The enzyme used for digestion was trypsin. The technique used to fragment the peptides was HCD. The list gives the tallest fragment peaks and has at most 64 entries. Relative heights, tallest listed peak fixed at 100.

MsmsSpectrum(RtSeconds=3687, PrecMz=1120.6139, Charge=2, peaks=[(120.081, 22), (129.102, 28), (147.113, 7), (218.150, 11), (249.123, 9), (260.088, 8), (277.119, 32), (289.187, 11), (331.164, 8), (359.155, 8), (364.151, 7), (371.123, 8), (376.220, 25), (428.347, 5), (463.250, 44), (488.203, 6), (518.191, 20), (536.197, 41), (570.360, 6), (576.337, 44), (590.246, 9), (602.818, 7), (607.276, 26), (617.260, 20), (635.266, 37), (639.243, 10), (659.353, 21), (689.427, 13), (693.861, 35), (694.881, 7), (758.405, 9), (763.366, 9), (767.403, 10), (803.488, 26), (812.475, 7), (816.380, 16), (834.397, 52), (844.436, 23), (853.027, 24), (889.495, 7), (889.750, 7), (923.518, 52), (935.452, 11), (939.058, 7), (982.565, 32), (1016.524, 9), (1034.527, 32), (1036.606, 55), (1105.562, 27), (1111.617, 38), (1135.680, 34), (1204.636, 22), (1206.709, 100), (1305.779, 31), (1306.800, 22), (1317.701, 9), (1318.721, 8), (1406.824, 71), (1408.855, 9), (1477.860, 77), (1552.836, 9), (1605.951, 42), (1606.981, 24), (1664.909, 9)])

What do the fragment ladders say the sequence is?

For the precursor at m/z 1120.6139 in charge state 2+, the neutral mass is 2239.213 Da.

y ladder from the C-terminus, baseline water + proton = 19.018:
y1 147.113: +128.095 = K
y2 218.150: +71.037 = A
y3 289.187: +71.037 = A
y4 376.220: +87.033 = S
y5 463.250: +87.030 = S
y6 576.337: +113.087 = L/I
y7 689.427: +113.090 = L/I
y9 923.518: +234.091 = maybe A + Y, or F + S; order not shown
y10 1036.606: +113.088 = L/I
y11 1135.680: +99.074 = V
y12 1206.709: +71.029 = A
y13 1305.779: +99.070 = V
y14 1406.824: +101.045 = T
y15 1477.860: +71.036 = A
y16 1605.951: +128.091 = K
End of the y ladder to MH+: 634.27 = a gap that this step does not resolve

Reading from the N-terminal end, the b series starts at a proton (1.007):
b2 277.119: +276.112 = maybe E + F; order not shown
b3 364.151: +87.032 = S
b5 536.197: +172.046 = maybe D + G; order not shown
b6 635.266: +99.069 = V
b7 763.366: +128.100 = K
b8 834.397: +71.031 = A
b9 935.452: +101.055 = T
b10 1034.527: +99.075 = V
b11 1105.562: +71.035 = A
b12 1204.636: +99.074 = V
b13 1317.701: +113.065 = L/I

Together the steps give <276.112>S<172.046>VKATVAVL<234.091>LLSSAAK, with each open stretch written as its mass. Each L may be isoleucine.

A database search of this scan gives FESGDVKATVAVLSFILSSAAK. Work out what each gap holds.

Gap 276.112 -> FE (276.111)
Gap 172.046 -> GD (172.048)
Gap 234.091 -> SF (234.100)
Peptide mass: 2239.210 Da (calculated).

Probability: 99%
Assignments: 147.113 is y1 | 218.150 is y2 | 289.187 is y3 | 376.220 is y4 | 463.250 is y5 | 576.337 is y6 | 689.427 is y7 | 923.518 is y9 | 1036.606 is y10 | 1135.680 is y11 | 1206.709 is y12 | 1305.779 is y13 | 1406.824 is y14 | 1477.860 is y15 | 1605.951 is y16 | 803.488 is y16(2+) | 853.027 is y17(2+) | 939.058 is y19(2+) | 982.565 is y20(2+) | 277.119 is b2 | 364.151 is b3 | 536.197 is b5 | 635.266 is b6 | 763.366 is b7 | 834.397 is b8 | 935.452 is b9 | 1034.527 is b10 | 1105.562 is b11 | 1204.636 is b12 | 602.818 is b12(2+) | 1317.701 is b13 | 659.353 is b13(2+) | 1664.909 is b16 | 889.495 is b17(2+) | 129.102 is y1-H2O | 518.191 is b5-H2O | 617.260 is b6-H2O | 816.380 is b8-H2O | 1016.524 is b10-H2O | 693.861 is b14-H2O(2+) | 767.403 is b15-H2O(2+) | 249.123 is a2 | 607.276 is a6 | 1111.617 is precursor-H2O(2+) | 260.088 is int(SGD) | 359.155 is int(SGDV) | 120.081 is Imm-F